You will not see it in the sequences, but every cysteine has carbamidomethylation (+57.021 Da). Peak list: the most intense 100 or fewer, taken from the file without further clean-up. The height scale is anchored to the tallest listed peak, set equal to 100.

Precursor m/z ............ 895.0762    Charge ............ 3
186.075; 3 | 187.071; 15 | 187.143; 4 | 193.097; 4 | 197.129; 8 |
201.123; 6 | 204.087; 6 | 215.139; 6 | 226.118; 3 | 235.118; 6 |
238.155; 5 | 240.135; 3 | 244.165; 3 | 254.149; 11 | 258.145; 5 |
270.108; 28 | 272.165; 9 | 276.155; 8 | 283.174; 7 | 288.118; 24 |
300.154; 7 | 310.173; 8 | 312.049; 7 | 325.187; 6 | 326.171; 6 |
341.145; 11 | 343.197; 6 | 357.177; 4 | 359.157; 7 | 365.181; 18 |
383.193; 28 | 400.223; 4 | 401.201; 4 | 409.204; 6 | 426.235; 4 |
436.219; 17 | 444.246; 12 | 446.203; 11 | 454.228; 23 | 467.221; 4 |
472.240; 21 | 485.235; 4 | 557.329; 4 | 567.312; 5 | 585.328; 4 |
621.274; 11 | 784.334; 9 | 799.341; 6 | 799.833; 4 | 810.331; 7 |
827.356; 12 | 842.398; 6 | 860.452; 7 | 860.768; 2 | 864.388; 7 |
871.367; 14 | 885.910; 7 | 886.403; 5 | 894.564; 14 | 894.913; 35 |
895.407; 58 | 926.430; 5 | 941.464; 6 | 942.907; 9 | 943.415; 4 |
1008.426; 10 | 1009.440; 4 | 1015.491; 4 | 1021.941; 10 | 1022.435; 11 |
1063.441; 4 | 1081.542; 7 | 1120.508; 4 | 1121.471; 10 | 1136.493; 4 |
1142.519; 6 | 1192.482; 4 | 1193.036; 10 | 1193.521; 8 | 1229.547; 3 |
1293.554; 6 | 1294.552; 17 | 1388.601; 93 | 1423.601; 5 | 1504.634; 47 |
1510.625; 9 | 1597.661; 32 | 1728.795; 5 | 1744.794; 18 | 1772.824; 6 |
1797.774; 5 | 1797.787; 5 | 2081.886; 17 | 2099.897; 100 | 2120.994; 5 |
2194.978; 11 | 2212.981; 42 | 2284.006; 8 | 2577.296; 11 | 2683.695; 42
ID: unassigned
Observed mass: 2682.207 Da

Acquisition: Derived from Mus musculus. Conditions of this sample: strain: NOD; material: pancreatic islets. Proteins were digested with trypsin. Tandem mass spectra were obtained on timsTOF. Note that fragments of known charge are reported as if singly charged.